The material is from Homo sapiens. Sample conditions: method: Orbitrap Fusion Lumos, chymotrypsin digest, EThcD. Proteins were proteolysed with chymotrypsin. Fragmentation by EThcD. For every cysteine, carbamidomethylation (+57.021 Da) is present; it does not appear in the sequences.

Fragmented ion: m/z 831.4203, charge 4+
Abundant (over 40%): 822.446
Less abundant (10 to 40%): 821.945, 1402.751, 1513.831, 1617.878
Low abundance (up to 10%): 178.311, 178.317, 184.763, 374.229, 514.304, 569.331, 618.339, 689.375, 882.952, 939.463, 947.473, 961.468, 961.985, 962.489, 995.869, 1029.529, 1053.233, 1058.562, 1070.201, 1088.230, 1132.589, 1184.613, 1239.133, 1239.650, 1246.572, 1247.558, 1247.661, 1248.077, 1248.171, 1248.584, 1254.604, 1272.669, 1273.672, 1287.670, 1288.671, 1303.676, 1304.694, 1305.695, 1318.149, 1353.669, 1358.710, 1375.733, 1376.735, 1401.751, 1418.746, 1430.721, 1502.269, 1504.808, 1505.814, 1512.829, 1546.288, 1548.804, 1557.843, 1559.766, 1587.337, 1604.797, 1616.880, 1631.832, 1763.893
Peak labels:
* 947.473 = z(16)^2
* 1430.721 = c(12)
* 1353.669 = c(23)^2
* 1318.149 = c(22)^2
* 1239.133 = z(21)^2
* 1418.746 = y(12)
* 618.339 = z(5)
* 882.952 = z(15)^2
* 1559.766 = c(13)
* 1763.893 = y(15)-NH3
* 689.375 = z(6)
* 961.468 = c(16)^2
ID: DNLEKETEGLRQEM[+15.9949]SKDLEEVKAKVQPY
Match probability: 90%
Modifications: oxidation on M14
Elemental formula: C141H232N38O52S
Calculated monoisotopic mass: 3321.6399 Da
Precursor mass error: +3.7 ppm
Backbone bonds with an ion: 6 of 27
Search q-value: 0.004
Protein match: Apolipoprotein A-I (APOA1, P02647)
Neutral mass: 3321.652 Da
Residues the ladder does not order: D1-T7, E8-Q12, M14-K16, D17-K22, K24-Y28